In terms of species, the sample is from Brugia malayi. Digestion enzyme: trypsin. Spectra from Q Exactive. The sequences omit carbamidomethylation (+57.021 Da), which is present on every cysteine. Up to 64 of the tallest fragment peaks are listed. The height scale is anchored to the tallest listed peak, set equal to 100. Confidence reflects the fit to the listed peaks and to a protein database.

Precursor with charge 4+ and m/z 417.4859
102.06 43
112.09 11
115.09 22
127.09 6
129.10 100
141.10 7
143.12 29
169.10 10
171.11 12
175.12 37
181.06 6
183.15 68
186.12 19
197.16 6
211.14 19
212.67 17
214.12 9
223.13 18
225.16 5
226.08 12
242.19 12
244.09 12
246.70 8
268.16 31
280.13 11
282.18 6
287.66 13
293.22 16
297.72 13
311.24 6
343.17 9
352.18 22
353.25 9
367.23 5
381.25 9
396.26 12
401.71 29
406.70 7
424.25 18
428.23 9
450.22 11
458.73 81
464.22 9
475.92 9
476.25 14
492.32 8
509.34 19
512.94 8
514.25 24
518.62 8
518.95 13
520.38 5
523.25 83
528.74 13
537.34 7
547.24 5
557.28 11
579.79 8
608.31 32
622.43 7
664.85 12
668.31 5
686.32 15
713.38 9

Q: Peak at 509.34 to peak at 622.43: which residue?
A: The residue matching the gap of 113.09 is leucine or isoleucine (L/I), residue mass 113.08.

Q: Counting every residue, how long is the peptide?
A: Residue count: 14.

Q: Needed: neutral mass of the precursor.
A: 1665.914 Da. Working: subtract the proton mass 1.00728 from the m/z, then multiply by 4.

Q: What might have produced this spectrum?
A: LKPIGLENVEENRR
P(correct): 99%

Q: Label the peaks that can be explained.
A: y1 at 175.12, y3++ at 223.13, y4++ at 287.66, y5++ at 352.18, y6++ at 401.71, y7++ at 458.73, y8++ at 523.25, y9++ at 579.79, y10++ at 608.31, y11++ at 664.85, y12++ at 713.38, y12+++ at 475.92, y13+++ at 518.62, b2 at 242.19, b5 at 509.34, b6 at 622.43, y3-NH3 at 428.23, y4-NH3 at 557.28, y5-NH3 at 686.32, y5-H2O++ at 343.17, y7-NH3++ at 450.22, y8-H2O++ at 514.25, b2-NH3 at 225.16, b5-NH3 at 492.32, b7-H2O++ at 367.23, b8-H2O++ at 424.25, a3 at 311.24, int. IG-CO at 143.12, int. IG at 171.11, int. PI-CO at 183.15, int. NV-CO at 186.12, int. PI at 211.14, int. NV at 214.12, int. EN-H2O at 226.08, int. EN at 244.09, int. PIG at 268.16, int. PIGL at 381.25, int. KPIG at 396.26, imm. E at 102.06, imm. R-NH3 at 112.09, y12+++ 13C at 476.25, y13+++ 13C at 518.95